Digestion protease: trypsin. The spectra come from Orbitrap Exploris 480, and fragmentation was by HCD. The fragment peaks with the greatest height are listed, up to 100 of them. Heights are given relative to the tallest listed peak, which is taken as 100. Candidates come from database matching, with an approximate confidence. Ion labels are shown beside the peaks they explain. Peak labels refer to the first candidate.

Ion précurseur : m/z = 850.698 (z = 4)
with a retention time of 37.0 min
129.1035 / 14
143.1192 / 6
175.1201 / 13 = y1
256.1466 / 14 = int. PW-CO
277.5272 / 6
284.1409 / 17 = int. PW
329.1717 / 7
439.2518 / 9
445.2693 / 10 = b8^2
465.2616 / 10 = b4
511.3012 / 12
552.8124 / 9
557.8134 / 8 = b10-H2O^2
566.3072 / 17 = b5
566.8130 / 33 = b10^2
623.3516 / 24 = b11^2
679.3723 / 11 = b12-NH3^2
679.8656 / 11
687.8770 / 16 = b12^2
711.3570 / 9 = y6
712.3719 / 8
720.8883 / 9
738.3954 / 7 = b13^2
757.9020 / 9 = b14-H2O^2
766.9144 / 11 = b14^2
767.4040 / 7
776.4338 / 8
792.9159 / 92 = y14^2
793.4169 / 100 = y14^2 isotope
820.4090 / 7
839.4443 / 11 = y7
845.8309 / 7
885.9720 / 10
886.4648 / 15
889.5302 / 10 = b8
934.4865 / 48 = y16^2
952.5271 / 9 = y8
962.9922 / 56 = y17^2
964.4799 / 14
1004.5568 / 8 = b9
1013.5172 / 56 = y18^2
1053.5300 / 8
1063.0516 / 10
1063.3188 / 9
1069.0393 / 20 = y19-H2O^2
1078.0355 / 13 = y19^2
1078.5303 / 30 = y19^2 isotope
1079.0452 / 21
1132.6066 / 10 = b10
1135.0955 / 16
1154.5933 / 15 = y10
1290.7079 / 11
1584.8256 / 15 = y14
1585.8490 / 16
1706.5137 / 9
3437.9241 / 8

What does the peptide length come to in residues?
30 amino acid residues.

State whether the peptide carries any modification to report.
No, none to report.

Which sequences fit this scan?
AKHQTPLLDQLETGPWPSFVSDIKQEAAHR - 0.99

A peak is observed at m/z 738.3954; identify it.
For m/z 738.3954, the assignment is b13^2: the first 13 residues (AKHQTPLLDQLET), charge 2+.

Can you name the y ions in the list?
y1, y6, y7, y8, y10, y14, y16, y17, y18 and y19.